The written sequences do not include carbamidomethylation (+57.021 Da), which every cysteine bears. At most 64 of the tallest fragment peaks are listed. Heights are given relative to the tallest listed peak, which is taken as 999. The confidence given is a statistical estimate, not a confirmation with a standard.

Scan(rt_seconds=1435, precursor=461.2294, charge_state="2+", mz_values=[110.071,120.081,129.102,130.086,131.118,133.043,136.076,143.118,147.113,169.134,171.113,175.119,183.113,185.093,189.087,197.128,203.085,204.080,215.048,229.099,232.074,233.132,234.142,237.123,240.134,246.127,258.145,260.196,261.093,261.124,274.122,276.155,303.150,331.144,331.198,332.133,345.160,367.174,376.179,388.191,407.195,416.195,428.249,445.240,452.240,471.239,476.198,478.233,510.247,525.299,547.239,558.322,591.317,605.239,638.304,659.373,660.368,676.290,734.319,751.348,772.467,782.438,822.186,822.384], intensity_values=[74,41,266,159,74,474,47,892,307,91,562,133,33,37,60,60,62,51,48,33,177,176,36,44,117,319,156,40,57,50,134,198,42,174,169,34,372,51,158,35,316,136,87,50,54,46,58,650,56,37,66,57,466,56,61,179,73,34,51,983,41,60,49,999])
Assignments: {"y1-H2O+": 129.102, "y1-NH3+": 130.086, "Imm-C(cam)": 133.043, "a2+": 143.118, "y1+": 147.113, "b2+": 171.113, "AM internal": 203.085, "AC-CO internal": 204.080, "AC internal": 232.074, "CI-CO internal": 246.127, "y2-H2O+": 258.145, "ME internal": 261.093, "CI internal": 274.122, "y2+": 276.155, "a3+": 303.150, "b3+": 331.144, "ACI internal": 345.160, "y6-H2O++": 367.174, "y6++": 376.179, "y3+": 407.195, "ACIA internal": 416.195, "CIAM internal": 476.198, "y4+": 478.233, "y5+": 591.317, "y6-NH3+": 734.319, "y6+": 751.348, "y7+": 822.384}
Call: VACIAMEK
Confidence: 0.99
Runners-up: none close
Elemental formula: C38H68N10O12S2
Monoisotopic mass: 920.4460 Da
Precursor error: -1.9 ppm
Intensity explained: 77%
Backbone bonds with an ion: 7 of 7
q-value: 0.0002

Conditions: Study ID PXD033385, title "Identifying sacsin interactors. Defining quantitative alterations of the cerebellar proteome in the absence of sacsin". The study covers Homo sapiens and Mus musculus. Sample conditions: strain: C57BL/6; material: cerebellum; genotype: Sacs knockout; extract: whole tissue lysate (8 M urea); method: Orbitrap Exploris 480. Digestion protease: trypsin. Fragment ions were generated by HCD.